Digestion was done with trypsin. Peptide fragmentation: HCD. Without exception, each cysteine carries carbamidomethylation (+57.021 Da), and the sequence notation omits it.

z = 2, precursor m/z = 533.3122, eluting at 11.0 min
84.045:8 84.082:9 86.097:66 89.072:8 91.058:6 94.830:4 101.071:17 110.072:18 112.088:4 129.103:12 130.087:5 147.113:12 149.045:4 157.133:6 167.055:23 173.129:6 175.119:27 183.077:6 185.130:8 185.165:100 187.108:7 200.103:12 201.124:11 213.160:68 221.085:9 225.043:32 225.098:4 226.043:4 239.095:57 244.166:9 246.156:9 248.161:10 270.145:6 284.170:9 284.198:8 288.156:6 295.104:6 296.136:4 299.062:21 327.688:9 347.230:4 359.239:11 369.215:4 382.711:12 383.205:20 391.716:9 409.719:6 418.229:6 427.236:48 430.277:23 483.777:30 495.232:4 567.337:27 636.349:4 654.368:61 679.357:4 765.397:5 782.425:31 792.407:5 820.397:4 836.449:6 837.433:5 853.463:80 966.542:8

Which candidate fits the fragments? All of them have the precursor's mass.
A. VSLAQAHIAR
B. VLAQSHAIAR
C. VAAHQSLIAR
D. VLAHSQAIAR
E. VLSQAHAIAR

VLAQSHAIAR (B). Matched b and y ions stand at 8 for A, 17 for B, 5 for C, 13 for D and 12 for E.

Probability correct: 0.99
Peak identities: [(84.045, "imm(Q-17)"), (86.097, "imm(L/I)"), (101.071, "imm(Q)"), (110.072, "imm(H)"), (112.088, "imm(R-17)"), (157.133, "internal LA-28"), (175.119, "y1"), (185.130, "internal LA"), (185.165, "a2"), (200.103, "internal AQ"), (213.160, "b2"), (225.098, "internal SH"), (246.156, "y2"), (284.170, "y5(2+)"), (284.198, "b3"), (296.136, "internal SHA"), (327.688, "y6(2+)"), (359.239, "y3"), (382.711, "y7-18(2+)"), (383.205, "y7-17(2+)"), (391.716, "y7(2+)"), (418.229, "y8-18(2+)"), (427.236, "y8(2+)"), (430.277, "y4"), (483.777, "y9(2+)"), (567.337, "y5"), (636.349, "b6"), (654.368, "y6"), (765.397, "y7-17"), (782.425, "y7"), (853.463, "y8"), (966.542, "y9")]